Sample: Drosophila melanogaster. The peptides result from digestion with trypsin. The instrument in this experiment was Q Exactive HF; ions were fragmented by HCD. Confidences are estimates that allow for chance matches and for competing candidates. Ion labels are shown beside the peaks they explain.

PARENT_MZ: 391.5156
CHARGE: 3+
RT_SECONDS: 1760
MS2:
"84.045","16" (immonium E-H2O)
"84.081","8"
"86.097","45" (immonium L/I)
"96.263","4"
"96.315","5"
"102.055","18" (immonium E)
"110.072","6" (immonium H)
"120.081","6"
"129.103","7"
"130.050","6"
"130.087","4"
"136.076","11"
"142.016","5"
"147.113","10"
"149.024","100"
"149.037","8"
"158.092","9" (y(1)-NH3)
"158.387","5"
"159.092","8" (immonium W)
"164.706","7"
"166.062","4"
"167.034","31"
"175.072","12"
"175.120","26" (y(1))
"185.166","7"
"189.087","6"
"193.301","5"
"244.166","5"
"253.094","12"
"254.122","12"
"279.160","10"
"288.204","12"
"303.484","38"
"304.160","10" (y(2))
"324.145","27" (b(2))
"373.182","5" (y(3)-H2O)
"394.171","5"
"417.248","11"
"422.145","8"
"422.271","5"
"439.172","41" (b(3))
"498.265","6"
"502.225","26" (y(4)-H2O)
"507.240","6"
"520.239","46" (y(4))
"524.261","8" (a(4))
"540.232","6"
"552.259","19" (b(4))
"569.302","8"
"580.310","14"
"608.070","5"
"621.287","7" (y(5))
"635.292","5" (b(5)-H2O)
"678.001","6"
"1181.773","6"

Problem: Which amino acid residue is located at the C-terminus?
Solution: Arginine, R.

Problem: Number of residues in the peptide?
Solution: Peptide length = 9 residues.

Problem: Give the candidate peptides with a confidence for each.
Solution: WHDITESER, 99%

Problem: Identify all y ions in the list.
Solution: y1, y2, y4 and y5.

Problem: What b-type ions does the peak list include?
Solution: b2, b3 and b4.

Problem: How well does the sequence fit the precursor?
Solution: Calculated m/z 391.5159 implies an error of -0.7 ppm.

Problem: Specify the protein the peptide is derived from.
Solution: UPF0587 protein CG4646 (CG4646, A1Z9A2), residues 43 to 51; number of other genes with the same peptide: 1.